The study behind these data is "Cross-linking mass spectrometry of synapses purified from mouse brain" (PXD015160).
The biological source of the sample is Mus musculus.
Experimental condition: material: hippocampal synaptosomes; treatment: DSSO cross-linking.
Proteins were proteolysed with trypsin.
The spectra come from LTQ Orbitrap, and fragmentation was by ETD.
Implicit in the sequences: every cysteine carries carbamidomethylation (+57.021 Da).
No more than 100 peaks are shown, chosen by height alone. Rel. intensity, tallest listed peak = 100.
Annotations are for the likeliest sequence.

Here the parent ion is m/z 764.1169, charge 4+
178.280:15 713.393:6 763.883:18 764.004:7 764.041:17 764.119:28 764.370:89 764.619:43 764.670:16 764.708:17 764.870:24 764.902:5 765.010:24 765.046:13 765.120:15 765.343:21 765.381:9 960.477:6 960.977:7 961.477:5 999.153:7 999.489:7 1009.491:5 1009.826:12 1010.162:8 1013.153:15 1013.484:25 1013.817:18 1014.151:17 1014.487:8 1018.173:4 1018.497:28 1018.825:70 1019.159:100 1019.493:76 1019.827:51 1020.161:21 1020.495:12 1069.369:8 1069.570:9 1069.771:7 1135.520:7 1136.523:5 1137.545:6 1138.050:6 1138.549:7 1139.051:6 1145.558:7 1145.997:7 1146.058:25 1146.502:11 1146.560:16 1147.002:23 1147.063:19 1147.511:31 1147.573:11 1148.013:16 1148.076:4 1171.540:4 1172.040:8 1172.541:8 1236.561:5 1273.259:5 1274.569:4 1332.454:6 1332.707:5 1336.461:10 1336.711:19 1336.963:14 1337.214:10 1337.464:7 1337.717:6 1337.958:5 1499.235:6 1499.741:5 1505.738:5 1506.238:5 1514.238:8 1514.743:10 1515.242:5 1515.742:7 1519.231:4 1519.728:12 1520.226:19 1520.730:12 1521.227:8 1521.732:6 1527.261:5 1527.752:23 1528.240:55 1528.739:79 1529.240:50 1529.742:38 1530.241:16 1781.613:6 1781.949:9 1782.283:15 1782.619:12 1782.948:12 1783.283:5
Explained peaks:
z9: 1135.52
z20^2: 1171.54
c6: 713.39
c17^2: 960.48
z9+H: 1136.52
precursor^4: 764.12
precursor^4 iso1: 764.37
precursor^4 iso2: 764.62
precursor^4 iso3: 764.87
c17^2 iso1: 960.98
c17^2 iso2: 961.48
z20^2 iso1: 1172.04
z20^2 iso2: 1172.54
Potential peptides: {"EALPREDPEEPGRVPTEDYM[+15.9949]SHIIEK": 0.90}
Mass error: -2.1 ppm
Share of listed intensity explained: 15%
Bonds covered: 2 of 25
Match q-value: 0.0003
Protein's organism: Mus musculus
Measured neutral mass: 3052.438 Da
Residues whose order the peaks leave open: E1-E6, D7-E17, D18-K26